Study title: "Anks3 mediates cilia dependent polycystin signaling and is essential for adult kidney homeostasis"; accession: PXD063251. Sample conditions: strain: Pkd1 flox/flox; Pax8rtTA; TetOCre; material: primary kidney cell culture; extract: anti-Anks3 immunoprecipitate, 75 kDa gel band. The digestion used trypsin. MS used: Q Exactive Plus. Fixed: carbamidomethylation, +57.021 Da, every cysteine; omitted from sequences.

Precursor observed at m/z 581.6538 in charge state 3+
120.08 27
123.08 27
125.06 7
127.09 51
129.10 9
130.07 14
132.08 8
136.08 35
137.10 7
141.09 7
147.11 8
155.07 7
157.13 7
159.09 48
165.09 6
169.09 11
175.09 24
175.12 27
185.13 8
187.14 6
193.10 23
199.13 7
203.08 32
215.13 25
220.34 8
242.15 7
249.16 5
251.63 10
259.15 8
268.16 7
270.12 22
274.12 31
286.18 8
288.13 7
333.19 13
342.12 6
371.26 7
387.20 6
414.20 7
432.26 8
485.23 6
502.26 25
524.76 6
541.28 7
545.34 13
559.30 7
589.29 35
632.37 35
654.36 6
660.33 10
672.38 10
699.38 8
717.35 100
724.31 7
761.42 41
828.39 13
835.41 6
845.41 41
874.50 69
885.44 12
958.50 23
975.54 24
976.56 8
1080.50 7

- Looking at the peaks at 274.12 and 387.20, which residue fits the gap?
  The observed gap, 113.08, agrees with the residue mass of leucine or isoleucine (L/I), 113.08.

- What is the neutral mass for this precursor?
  1741.940 Da, obtained as 3 × (m/z − 1.00728).

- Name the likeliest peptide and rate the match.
  AMALLTALLQGASPTER - 0.99

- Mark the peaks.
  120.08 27 ?
123.08 27 ?
125.06 7 ?
127.09 51 ?
129.10 9 ?
130.07 14 ?
132.08 8 ?
136.08 35 ?
137.10 7 ?
141.09 7 ?
147.11 8 ?
155.07 7 ?
157.13 7 ?
159.09 48 ?
165.09 6 ?
169.09 11 ?
175.09 24 a2
175.12 27 y1
185.13 8 ?
187.14 6 ?
193.10 23 ?
199.13 7 ?
203.08 32 b2
215.13 25 ?
220.34 8 ?
242.15 7 ?
249.16 5 ?
251.63 10 y4^2
259.15 8 ?
268.16 7 int LTA-H2O
270.12 22 ?
274.12 31 b3
286.18 8 int LTA
288.13 7 ?
333.19 13 ?
342.12 6 ?
371.26 7 ?
387.20 6 b4
414.20 7 y8-H2O^2
432.26 8 ?
485.23 6 y4-NH3
502.26 25 y4
524.76 6 ?
541.28 7 ?
545.34 13 ?
559.30 7 ?
589.29 35 y5
632.37 35 ?
654.36 6 b7-H2O
660.33 10 y6
672.38 10 b7
699.38 8 ?
717.35 100 y7
724.31 7 ?
761.42 41 ?
828.39 13 y8-NH3
835.41 6 ?
845.41 41 y8
874.50 69 ?
885.44 12 ?
958.50 23 y9
975.54 24 ?
976.56 8 ?
1080.50 7 ?